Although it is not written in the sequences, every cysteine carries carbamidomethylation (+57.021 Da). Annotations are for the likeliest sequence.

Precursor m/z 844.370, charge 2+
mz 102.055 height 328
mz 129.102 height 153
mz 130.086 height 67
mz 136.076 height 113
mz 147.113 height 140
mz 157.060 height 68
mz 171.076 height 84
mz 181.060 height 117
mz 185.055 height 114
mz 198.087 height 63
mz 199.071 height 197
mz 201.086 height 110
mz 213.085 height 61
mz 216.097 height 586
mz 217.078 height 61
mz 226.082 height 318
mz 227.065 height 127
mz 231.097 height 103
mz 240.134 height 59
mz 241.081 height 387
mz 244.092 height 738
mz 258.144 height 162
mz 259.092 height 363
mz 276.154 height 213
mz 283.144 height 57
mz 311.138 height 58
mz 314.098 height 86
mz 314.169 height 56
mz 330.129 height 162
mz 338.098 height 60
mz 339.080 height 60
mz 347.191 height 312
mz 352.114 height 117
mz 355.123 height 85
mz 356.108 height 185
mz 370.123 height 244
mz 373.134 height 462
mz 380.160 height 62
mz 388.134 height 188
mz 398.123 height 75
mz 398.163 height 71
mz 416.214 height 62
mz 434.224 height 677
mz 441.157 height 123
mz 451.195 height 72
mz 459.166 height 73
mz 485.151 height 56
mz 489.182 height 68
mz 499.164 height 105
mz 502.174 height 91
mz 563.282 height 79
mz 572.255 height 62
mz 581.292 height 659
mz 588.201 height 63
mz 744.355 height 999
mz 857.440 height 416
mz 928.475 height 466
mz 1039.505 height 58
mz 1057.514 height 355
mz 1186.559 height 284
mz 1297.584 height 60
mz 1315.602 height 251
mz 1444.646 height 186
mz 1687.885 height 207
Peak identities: y1 at 147.113 | y2 at 276.154 | y3 at 347.191 | y4 at 434.224 | y5 at 581.292 | y6 at 744.355 | y7 at 857.440 | y8 at 928.475 | y9 at 1057.514 | y10 at 1186.559 | y11 at 1315.602 | y12 at 1444.646 | b2 at 244.092 | b3 at 373.134 | b4 at 502.174 | y1-H2O at 129.102 | y1-NH3 at 130.086 | y2-H2O at 258.144 | y4-H2O at 416.214 | y5-H2O at 563.282 | y9-H2O at 1039.505 | y11-H2O at 1297.584 | b2-H2O at 226.082 | b2-NH3 at 227.065 | b3-H2O at 355.123 | b3-NH3 at 356.108 | b4-NH3 at 485.151 | a2 at 216.097 | EA internal at 201.086 | EE-CO internal at 231.097 | EE-H2O internal at 241.081 | EE internal at 259.092 | YF-CO internal at 283.144 | YF internal at 311.138 | EAI internal at 314.169 | EEA internal at 330.129 | EEE-H2O internal at 370.123 | EEE internal at 388.134 | imm. E at 102.055 | imm. Y at 136.076
Leading candidate: NEEEEEAIYFSAEK (very strong)
Mods: none | Elemental formula: C73H106N16O30 | Share of listed intensity explained: 83% | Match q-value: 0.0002 | Precursor neutral mass: 1686.725 Da | Stretches of unproven order: N1-E2

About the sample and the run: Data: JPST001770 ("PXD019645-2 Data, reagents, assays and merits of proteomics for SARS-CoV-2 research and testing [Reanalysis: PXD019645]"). The digesting enzyme was trypsin. Measured on Orbitrap Fusion Lumos.